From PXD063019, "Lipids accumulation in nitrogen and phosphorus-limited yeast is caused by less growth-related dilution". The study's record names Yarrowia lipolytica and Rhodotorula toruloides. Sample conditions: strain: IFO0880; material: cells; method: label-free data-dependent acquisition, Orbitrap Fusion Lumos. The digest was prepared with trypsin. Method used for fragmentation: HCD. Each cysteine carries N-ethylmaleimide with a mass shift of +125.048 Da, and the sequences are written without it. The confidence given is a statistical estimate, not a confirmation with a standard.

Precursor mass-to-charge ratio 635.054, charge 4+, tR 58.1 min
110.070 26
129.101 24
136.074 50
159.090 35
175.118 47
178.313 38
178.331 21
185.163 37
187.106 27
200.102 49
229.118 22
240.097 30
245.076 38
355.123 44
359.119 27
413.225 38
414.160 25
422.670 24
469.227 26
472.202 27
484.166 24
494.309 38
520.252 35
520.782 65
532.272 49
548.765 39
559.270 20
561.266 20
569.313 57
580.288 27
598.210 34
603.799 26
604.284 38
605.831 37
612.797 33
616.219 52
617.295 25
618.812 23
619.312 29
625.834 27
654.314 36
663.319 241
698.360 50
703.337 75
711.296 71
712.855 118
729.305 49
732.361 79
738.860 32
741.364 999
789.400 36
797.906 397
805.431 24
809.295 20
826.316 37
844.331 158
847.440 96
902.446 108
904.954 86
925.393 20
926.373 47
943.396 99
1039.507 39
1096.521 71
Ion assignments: 175.12 y1, 413.23 y3, 569.31 y5, 698.36 y6, 902.45 y8, 1039.51 y9, 520.25 y9++, 1096.52 y10, 548.77 y10++, 612.80 y11++, 663.32 y12++, 712.86 y13++, 741.36 y14++, 797.91 y15++, 532.27 y15+++, 847.44 y16++, 904.95 y17++, 616.22 b5, 729.31 b6, 844.33 b7, 943.40 b8, 604.28 y11-NH3++, 654.31 y12-H2O++, 732.36 y14-H2O++, 789.40 y15-NH3++, 240.10 b2-H2O, 355.12 b3-H2O, 484.17 b4-H2O, 598.21 b5-H2O, 711.30 b6-H2O, 826.32 b7-H2O, 925.39 b8-H2O, 926.37 b8-NH3, 229.12 internal ID, 245.08 internal DE, 359.12 internal DEN, 472.20 internal DENI, 110.07 imm(H)
Candidate sequences:
- EQDENIDVIGVTQGHGFEGVTHR - 99%
Modifications: none
Bond coverage: 15 of 22
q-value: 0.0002
Measured neutral mass: 2536.187 Da